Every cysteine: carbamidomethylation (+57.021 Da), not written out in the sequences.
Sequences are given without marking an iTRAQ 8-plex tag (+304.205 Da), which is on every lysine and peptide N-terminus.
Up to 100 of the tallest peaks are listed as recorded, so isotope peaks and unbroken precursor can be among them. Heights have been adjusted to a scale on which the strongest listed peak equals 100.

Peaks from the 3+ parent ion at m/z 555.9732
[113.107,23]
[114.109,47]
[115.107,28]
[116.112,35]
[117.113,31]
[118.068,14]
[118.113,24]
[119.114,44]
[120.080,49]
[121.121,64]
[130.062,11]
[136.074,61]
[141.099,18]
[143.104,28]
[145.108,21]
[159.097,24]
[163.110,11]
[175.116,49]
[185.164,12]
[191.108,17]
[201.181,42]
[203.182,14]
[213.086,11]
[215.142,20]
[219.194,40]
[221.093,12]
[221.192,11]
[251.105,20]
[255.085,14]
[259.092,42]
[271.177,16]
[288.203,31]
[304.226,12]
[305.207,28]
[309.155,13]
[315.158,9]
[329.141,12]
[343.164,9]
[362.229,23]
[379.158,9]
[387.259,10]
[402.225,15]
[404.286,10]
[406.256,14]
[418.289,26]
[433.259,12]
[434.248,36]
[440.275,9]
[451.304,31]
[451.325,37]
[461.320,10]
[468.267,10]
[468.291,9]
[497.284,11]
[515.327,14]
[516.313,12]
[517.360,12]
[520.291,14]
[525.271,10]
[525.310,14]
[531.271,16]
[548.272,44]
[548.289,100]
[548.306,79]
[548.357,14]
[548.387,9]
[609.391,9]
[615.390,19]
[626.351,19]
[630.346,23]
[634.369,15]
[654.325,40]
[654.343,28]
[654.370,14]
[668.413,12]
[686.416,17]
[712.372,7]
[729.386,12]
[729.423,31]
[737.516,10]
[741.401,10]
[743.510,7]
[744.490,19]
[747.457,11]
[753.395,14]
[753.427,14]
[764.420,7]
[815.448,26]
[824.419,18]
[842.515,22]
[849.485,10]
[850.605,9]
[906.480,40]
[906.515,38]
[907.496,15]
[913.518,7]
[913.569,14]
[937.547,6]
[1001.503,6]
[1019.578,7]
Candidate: GYEVAIVDNLIR - 99%
Modified residues: only the fixed ones
Molecular formula: C68[13C]7H124N19[15N]O22
Monoisotopic mass: 1664.9404 Da
Error: -25.6 ppm
Order not fixed by the main ion series: Y2-E3, N9-L10
Fragment assignments: 113.107 reporter, 114.109 reporter, 115.107 reporter, 116.112 reporter, 117.113 reporter, 118.113 reporter, 119.114 reporter, 121.121 reporter, 136.074 immonium Y, 175.116 y1, 271.177 y2-NH3, 288.203 y2, 362.229 b1, 515.327 y4, 626.351 a3, 630.346 y5, 654.343 b3, 729.423 y6, 753.395 b4, 842.515 y7, 937.547 b6

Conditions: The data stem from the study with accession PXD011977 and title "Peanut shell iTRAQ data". The origin of the sample is Arachis hypogaea. The sample: run type: fraction series; material: shell; extract: high-pH reversed-phase peptide fraction; itraq channels: mixed treatment conditions. Cleaved with trypsin. The mass spectrometer used for acquisition was TripleTOF 5600.